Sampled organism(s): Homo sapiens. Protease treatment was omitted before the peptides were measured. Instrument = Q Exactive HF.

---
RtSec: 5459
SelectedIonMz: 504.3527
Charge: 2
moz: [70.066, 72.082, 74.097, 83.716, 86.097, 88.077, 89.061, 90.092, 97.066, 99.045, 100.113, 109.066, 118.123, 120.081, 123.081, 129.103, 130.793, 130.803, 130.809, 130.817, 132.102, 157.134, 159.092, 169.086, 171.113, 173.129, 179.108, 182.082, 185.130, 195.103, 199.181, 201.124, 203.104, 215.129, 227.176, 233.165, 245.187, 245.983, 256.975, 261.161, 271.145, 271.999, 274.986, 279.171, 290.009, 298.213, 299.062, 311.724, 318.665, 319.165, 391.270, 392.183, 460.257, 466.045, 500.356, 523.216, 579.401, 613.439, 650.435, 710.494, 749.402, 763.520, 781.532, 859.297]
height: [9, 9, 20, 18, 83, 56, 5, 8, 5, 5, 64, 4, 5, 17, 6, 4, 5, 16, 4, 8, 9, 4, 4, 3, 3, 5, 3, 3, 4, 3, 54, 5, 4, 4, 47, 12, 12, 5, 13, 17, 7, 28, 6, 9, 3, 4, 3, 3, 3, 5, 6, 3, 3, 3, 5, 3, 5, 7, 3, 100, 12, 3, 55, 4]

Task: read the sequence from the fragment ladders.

Precursor (2+) at m/z 504.3527: neutral mass 1006.691 Da.

Starting from water plus a proton (19.018), the y series reads from the C-terminus:
y1 132.102: +113.084 = L/I
y2 245.187: +113.085 = L/I
y4 500.356: +255.169 = possibly R + V (order not shown)
y5 613.439: +113.083 = L/I
y6 710.494: +97.055 = P
y7 781.532: +71.038 = A
From the last y ion to the whole peptide (MH+): 226.17 = perhaps L/I + L/I

b ions, from the N-terminus, starting at a proton (1.007):
b2 227.176: +226.169 = perhaps L/I + L/I
b3 298.213: +71.037 = A
b? 763.520: +465.307 = residues left unassigned
From the last b ion up to MH+ less water: 226.17 = perhaps L/I + L/I

Partial sequence: (226.169 Da)APL(255.169 Da)LL. Any L could be I.

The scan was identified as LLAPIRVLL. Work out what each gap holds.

226.169 Da is LL, whose residues add up to 226.168.
255.169 Da is RV, whose residues add up to 255.170.
Total: 1006.690 Da calculated, 1006.691 Da from the precursor.

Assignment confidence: 95%
Fragment assignments:
70.066,imm. P
72.082,imm. V
86.097,imm. L/I
132.102,y1
157.134,internal LA-CO
185.130,internal LA
199.181,a2
227.176,b2
245.187,y2
298.213,b3
391.270,y7++
500.356,y4
579.401,internal PIRVL
613.439,y5
710.494,y6
763.520,b7
781.532,y7